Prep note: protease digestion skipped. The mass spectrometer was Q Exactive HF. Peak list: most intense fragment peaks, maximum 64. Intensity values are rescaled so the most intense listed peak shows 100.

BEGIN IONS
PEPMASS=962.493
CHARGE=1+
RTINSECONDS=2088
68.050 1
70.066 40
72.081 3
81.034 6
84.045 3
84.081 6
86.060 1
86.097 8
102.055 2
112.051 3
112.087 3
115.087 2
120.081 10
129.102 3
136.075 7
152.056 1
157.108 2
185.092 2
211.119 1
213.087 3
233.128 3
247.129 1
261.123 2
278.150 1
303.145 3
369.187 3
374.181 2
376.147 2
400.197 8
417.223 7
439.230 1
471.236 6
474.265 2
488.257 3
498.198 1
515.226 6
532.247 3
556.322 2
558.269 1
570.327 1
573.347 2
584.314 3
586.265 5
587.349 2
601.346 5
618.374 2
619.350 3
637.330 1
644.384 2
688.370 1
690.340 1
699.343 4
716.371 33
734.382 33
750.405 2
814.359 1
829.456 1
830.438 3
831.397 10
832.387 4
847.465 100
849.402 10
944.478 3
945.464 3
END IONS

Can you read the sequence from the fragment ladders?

Precursor m/z = 962.493, charge = 1+, neutral mass = 961.486 Da.

The y ions, taken from the C-terminus, build up from water plus a proton (19.018):
y2 247.129: +228.111 = possibly D + L/I, or E + V, or M + P (order not shown)
y? 587.349: +340.220 = an unassigned stretch
y? 750.405: +163.056 = Y
y? 847.465: +97.060 = P
Taking the last y ion from MH+ leaves 115.03 = D

Series: b; read from: N-terminus; start: a proton (1.007):
b2 213.087: +212.080 = possibly D + P (order not shown)
b3 376.147: +163.060 = Y
b4 532.247: +156.100 = R
b6 716.371: +184.124 = possibly A + L/I (order not shown)
b7 831.397: +115.026 = D
Whole peptide (MH+, less water) minus the last b ion: 113.09 = L/I

Sequence with mass gaps: DPYR{184.124}DL. Each L may be isoleucine.

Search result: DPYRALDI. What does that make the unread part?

Gap 184.124 -> AL (184.121)
Whole peptide: calculated 961.487 Da, measured 961.486.

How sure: near certain
Peaks accounted for: 247.129 is y2+; 587.349 is y5+; 750.405 is y6+; 847.465 is y7+; 213.087 is b2+; 376.147 is b3+; 532.247 is b4+; 716.371 is b6+; 831.397 is b7+; 570.327 is y5-NH3+; 829.456 is y7-H2O+; 830.438 is y7-NH3+; 515.226 is b4-NH3+; 586.265 is b5-NH3+; 699.343 is b6-NH3+; 814.359 is b7-NH3+; 185.092 is a2+; 688.370 is a6+; 944.478 is parent-H2O+; 945.464 is parent-NH3+; 233.128 is internal-PY-CO; 261.123 is internal-PY; 417.223 is internal-PYR; 488.257 is internal-PYRA; 601.346 is internal-PYRAL; 70.066 is imm P; 86.097 is imm L/I; 112.087 is imm R-NH3; 136.075 is imm Y